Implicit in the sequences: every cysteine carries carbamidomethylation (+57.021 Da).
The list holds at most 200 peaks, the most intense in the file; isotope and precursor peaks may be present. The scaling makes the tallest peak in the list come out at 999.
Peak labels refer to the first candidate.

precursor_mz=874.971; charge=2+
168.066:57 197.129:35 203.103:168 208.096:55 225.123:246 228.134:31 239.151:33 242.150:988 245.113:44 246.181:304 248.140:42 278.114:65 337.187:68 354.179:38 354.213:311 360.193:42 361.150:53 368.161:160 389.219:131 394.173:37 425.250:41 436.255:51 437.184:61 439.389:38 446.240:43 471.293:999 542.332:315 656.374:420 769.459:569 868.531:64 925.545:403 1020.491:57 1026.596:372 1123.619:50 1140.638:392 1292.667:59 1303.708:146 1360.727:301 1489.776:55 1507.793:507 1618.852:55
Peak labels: 246.181 y2 +KV, 471.293 y4 +PQ, 542.332 y5 +A, 656.374 y6 +N, 769.459 y7 +I, 868.531 y8 +V, 925.545 y9 +G, 1026.596 y10 +T, 1140.638 y11 +N, 1303.708 y12 +Y, 1360.727 y13 +G, 1507.793 y14 +F, 242.150 b2 +LQ, 389.219 b3 +F, 446.240 b4 +G, 1123.619 y11-NH3, 1489.776 y14-H2O, 225.123 b2-NH3, 228.134 internal IN, 278.114 internal YN, 354.213 internal PQK, 368.161 internal FGY, 425.250 internal APQK
Possible identities:
* LQFGYNTGVINAPQKV (99%)
Modifications: none
Theoretical neutral mass: 1747.9257 Da
Share of listed intensity explained: 87%
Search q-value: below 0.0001

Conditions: No protease step here; the peptides were measured undigested. Spectra from Q Exactive.